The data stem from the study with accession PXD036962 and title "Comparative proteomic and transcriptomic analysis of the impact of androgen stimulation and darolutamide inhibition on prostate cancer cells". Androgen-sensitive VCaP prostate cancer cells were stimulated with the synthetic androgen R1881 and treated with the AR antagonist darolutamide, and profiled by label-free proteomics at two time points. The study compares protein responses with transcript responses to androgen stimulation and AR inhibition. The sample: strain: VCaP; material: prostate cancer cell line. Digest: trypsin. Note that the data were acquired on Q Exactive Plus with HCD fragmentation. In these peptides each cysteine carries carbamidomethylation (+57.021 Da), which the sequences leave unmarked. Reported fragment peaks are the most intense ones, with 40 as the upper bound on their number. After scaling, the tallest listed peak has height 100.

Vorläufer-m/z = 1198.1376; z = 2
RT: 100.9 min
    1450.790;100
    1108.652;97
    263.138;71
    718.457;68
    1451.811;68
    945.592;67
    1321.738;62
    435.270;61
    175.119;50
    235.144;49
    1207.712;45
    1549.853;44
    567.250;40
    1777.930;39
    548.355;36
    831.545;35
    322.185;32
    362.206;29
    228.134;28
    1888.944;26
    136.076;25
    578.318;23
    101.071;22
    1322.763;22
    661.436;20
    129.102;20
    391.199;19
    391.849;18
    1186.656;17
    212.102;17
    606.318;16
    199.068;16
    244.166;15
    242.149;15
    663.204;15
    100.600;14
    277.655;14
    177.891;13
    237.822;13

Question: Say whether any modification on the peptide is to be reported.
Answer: Nope.

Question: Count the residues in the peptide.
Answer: It has 20 residues.

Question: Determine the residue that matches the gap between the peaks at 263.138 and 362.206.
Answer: Gap of 99.068 observed, consistent with residue mass 99.068 for valine (V).

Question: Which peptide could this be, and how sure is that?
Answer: VYVQQNNVENVYNLGLIIFR (prob. 0.99)

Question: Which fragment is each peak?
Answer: y12 (1450.790), y9 (1108.652), b2 (263.138), y6 (718.457), y8 (945.592), y11 (1321.738), y3 (435.270), y1 (175.119), a2 (235.144), y10 (1207.712), y13 (1549.853), y15 (1777.930), y4 (548.355), y7 (831.545), y2 (322.185), b3 (362.206), int(VQ) (228.134), y16-NH3 (1888.944), Y immonium (136.076), Q immonium (101.071), y5 (661.436)

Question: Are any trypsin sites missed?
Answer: No site was missed.